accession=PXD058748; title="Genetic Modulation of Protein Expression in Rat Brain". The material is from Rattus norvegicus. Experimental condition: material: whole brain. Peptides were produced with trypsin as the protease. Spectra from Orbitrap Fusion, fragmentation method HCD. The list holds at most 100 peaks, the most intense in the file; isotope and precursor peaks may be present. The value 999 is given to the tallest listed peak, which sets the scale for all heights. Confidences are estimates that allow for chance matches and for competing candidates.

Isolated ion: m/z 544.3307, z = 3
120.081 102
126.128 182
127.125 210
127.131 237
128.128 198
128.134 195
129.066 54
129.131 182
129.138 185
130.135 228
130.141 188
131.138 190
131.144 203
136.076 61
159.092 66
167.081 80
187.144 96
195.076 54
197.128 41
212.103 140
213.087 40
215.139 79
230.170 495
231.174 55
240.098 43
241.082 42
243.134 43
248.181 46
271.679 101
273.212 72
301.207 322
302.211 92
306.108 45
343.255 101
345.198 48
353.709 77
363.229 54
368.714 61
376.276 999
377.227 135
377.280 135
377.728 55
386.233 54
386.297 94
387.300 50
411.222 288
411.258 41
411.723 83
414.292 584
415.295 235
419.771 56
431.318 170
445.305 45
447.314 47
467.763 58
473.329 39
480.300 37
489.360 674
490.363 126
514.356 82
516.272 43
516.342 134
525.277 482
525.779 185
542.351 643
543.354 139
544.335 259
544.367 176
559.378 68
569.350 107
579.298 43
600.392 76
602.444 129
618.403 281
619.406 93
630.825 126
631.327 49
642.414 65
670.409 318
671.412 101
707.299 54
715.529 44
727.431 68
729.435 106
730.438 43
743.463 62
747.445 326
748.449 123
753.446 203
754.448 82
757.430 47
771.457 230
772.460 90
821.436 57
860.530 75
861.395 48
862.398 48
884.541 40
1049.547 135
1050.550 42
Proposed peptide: (tmt)-ALQQTLEELK(tmt) 0.99
Modifications: a TMT 6/10/11-plex tag on the N-terminus and a TMT 6/10/11-plex tag on K10
Elemental formula: C67[13C]8H129N15[15N]2O22
Theoretical neutral mass: 1629.9707 Da
Explained intensity: 69%
Bond coverage: 9 of 9
Protein match: Nuclear mitotic apparatus protein 1 (Numa1, F1LW91)
Position in protein: 1069-1078
Measured neutral mass: 1629.970 Da
Identified fragments: reporter ion (126.128), reporter ion (127.125), reporter ion (127.131), reporter ion (128.128), reporter ion (128.134), reporter ion (129.131), reporter ion (129.138), reporter ion (130.135), reporter ion (130.141), reporter ion (131.138), reporter ion (131.144), TL-28 internal (187.144), TL-18 internal (197.128), TL internal (215.139), whole tag (230.170), whole tag isotope (231.174), LE internal (243.134), a1 (273.212), b1 (301.207), b1 isotope (302.211), y1 (376.276), y1 isotope (377.280), a2 (386.297), a2 isotope (387.300), b2 (414.292), b2 isotope (415.295), y2 (489.360), y2 isotope (490.363), a3 (514.356), b3 (542.351), b3 isotope (543.354), p(3+) (544.335), y3-18 (600.392), y3 (618.403), y3 isotope (619.406), a4 (642.414), b4 (670.409), b4 isotope (671.412), y4-18 (729.435), y4-18 isotope (730.438), a5 (743.463), y4 (747.445), y4 isotope (748.449), b5-18 (753.446), b5-18 isotope (754.448), b5 (771.457), b5 isotope (772.460), y5 (860.530), b6 (884.541)